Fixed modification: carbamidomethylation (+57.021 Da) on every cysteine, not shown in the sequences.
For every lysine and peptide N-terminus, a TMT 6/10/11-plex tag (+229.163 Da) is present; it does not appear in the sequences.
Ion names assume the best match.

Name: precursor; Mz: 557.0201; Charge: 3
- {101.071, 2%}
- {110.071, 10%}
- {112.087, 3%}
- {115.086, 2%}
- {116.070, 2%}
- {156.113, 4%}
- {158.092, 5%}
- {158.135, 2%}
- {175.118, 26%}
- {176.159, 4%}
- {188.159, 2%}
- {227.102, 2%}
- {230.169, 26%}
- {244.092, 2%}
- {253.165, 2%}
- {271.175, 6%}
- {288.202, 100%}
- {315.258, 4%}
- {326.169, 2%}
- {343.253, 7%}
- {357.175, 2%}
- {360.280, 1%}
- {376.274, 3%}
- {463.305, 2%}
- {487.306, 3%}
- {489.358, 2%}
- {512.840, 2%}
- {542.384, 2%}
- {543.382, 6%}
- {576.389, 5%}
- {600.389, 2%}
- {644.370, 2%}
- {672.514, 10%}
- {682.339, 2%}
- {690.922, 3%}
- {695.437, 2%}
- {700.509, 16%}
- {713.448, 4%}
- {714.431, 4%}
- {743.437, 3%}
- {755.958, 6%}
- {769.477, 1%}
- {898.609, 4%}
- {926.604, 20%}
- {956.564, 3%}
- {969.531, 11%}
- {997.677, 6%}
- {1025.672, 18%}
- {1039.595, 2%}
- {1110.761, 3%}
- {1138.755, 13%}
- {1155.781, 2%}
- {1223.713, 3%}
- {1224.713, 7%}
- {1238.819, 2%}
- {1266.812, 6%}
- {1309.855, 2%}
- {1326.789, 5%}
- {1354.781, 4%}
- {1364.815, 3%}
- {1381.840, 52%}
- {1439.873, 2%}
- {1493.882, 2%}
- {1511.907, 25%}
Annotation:
- y1, 175.118
- y2, 288.202
- y5, 644.370
- y6, 743.437
- y8, 969.531
- y9, 1326.789
- b1, 343.253
- b2, 700.509
- b4, 926.604
- b5, 1025.672
- b6, 1138.755
- b7, 1266.812
- b8, 1381.840
- y1-NH3, 158.092
- y2-NH3, 271.175
- b8-NH3, 1364.815
- a1, 315.258
- a2, 672.514
- a4, 898.609
- a5, 997.677
- a6, 1110.761
- a7, 1238.819
- PE internal, 227.102
- QD internal, 244.092
- PEV internal, 326.169
- LQD internal, 357.175
- PEVLQD internal, 682.339
- Imm-Q, 101.071
- Imm-R-NH3, 112.087
- intact tag, 230.169
Best match: LKPEVLQDLR - secure, 99%
Modifications: only the fixed ones
Molecular formula: C70[13C]8H135N17[15N]2O20
Error: +2.7 ppm
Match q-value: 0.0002
Protein: EF-hand domain-containing protein (NEMVEDRAFT_v1g228321, A7RMB4)
Position in protein: 8-17
Species: Nematostella vectensis
Observed mass: 1668.038 Da
Order not shown by the fragments: P3-E4

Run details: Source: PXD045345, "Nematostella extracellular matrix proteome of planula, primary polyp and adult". The origin of the sample is Nematostella vectensis. Sample details: material: decellularized mesoglea (extracellular matrix). Digestion was done with trypsin. For these measurements the instrument was Q Exactive.